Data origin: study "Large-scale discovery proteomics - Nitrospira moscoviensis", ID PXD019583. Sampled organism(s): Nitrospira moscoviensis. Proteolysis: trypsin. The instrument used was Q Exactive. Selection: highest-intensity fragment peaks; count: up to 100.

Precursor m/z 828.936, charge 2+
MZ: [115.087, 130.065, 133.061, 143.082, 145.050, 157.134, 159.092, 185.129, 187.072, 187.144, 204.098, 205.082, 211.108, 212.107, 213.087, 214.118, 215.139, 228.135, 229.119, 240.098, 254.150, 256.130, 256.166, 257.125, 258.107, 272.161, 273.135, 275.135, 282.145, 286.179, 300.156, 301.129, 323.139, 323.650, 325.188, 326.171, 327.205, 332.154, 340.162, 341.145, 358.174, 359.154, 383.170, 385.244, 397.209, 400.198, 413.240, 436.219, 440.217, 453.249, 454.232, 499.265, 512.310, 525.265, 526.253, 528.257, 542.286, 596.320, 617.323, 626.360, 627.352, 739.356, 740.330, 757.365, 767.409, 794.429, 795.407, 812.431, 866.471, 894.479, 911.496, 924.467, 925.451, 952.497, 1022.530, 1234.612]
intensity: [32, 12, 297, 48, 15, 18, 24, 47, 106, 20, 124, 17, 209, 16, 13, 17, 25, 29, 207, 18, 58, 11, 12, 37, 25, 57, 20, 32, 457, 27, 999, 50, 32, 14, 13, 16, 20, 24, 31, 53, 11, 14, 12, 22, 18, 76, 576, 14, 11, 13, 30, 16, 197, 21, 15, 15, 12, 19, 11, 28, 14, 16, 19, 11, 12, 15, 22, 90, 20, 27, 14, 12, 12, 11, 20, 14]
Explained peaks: b2-H2O at 211.108 | b2 at 229.119 | b3 at 326.171 | b4 at 397.209 | b9-H2O++ at 453.249 | b6 at 626.360
Candidates, best first:
1. LDPAKTPEAIEVM(+15.99)AR - 0.85
2. something else - 0.15
Chemical formula: C71H121N19O24S
Bond coverage: 4 of 14
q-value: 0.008
Protein: HEAT repeat domain-containing protein (NITMOv2_2409, A0A0K2GD76)
Position in protein: 154-168
Protein's organism: Nitrospira moscoviensis